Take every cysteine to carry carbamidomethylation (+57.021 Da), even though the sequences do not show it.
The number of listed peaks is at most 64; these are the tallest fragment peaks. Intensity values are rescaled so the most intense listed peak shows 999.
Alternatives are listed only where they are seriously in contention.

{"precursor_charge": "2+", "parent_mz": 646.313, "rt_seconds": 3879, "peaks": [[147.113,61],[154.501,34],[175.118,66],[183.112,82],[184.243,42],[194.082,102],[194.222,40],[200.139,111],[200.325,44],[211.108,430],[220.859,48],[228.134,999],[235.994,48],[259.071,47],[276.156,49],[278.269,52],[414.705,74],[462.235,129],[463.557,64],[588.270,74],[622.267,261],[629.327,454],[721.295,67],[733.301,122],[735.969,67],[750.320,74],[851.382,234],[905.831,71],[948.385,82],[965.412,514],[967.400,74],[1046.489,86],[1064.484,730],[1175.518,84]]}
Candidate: VQVNTQCWEK (strong, 90%)
Calculated mass: 1290.6027 Da
Explained intensity: 66%
Bond coverage: 7 of 9
Source protein: Uncharacterized protein (B9G79_12220, A0A1Z3N9Z4)
Position in protein: 233-242
Stretches of unproven order: V1-Q2, N4-T5
Explained peaks:
228.13  b2
1064.48  y8
965.41  y7
211.11  b2-NH3
622.27  y4
462.24  y3
733.30  y5-NH3
200.14  a2
1175.52  y9-NH3
948.39  y7-NH3
750.32  y5
147.11  y1
276.16  y2

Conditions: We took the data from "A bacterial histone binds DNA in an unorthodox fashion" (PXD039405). The sample: organism: Bdellovibrio bacteriovorus; material: cells; extract: whole cell extract; method: Q Exactive, HCD, 120 min gradient. Enzyme used for proteolysis: trypsin. The experiment used HCD for fragmentation.